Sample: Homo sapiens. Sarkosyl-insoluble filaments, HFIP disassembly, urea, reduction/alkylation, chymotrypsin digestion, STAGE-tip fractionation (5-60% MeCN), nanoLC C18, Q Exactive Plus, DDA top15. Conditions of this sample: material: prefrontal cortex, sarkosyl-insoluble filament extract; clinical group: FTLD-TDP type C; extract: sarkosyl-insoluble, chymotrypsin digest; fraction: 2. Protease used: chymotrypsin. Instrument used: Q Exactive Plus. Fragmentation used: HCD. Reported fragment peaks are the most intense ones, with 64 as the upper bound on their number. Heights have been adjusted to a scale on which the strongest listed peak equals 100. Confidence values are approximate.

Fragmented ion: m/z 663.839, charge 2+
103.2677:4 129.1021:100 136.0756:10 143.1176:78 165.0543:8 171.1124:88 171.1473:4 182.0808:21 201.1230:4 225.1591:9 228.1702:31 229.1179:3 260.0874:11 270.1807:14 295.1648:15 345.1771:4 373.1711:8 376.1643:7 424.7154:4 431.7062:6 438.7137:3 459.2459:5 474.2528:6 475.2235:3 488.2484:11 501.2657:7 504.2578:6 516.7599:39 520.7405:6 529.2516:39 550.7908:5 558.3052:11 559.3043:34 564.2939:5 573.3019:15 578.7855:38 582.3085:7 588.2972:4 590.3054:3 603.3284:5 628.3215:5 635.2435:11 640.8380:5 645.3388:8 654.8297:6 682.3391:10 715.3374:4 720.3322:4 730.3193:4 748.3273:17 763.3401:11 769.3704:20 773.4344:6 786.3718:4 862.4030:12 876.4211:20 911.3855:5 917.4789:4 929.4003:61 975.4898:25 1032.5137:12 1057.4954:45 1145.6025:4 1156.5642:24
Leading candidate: AVVKC(cam)SKSGDLY (confidence 99%)
Mods: carbamidomethylation on C5 | Elemental formula: C57H95N15O19S | Calculated monoisotopic mass: 1325.6649 Da | Intensity explained: 66% | Backbone bonds with an ion: 10 of 11 | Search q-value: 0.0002 | From protein: Isoleucine--tRNA ligase, mitochondrial (IARS2, Q9NSE4) | Position in protein: 319-330 | Residues the ladder does not order: S8-G9
Fragment matches:
136.0756: imm. Y
143.1176: a2+
171.1124: b2+
182.0808: y1+
201.1230: internal-DL-CO
228.1702: internal-VK
229.1179: internal-DL
260.0874: internal-SGD
270.1807: b3+
295.1648: y2+
373.1711: internal-SGDL
376.1643: internal-KC(cam)S
459.2459: b9++
504.2578: internal-KC(cam)SK
516.7599: b10++
520.7405: y9-NH3++
529.2516: y9++
558.3052: b5+
564.2939: b11-H2O++
573.3019: b11++
578.7855: y10++
628.3215: y11++
645.3388: b6+
654.8297: p-H2O++
682.3391: y6+
769.3704: y7+
773.4344: b7+
911.3855: y8-H2O+
917.4789: b9+
929.4003: y8+
1032.5137: b10+
1057.4954: y9+
1145.6025: b11+
1156.5642: y10+